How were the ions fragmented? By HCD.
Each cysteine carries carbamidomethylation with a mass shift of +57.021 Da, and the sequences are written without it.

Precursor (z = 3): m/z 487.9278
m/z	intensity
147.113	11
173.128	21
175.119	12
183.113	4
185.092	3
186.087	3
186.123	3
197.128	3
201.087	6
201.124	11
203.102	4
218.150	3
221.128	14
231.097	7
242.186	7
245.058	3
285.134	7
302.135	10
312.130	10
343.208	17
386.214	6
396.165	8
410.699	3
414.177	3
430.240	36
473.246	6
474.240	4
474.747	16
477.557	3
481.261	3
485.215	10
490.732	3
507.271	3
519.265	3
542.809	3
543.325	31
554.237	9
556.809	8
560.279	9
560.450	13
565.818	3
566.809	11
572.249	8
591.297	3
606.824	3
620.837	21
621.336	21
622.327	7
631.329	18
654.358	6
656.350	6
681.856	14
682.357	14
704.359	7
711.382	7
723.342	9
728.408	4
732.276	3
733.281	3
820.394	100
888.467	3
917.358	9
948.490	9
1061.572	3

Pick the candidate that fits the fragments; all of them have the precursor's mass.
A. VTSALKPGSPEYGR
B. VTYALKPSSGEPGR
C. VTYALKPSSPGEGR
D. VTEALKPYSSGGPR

Choose D, VTEALKPYSSGGPR.

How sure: 99%
Explained peaks:
- y8, 820.394
- a2, 173.128
- y12++, 631.329
- y9++, 474.747
- y13++ isotope, 682.357
- y13++, 681.856
- y1, 175.119
- y11++, 566.809
- b2, 201.124
- internal TEA, 302.135
- y6, 560.279
- y9, 948.490
- y7, 723.342
- internal LK, 242.186
- y12-H2O++, 622.327
- internal TE, 231.097
- y5, 473.246
- internal EA, 201.087
- y4, 386.214
- b2-H2O, 183.113
- internal TE-CO, 203.102
- y10, 1061.572
- y8++, 410.699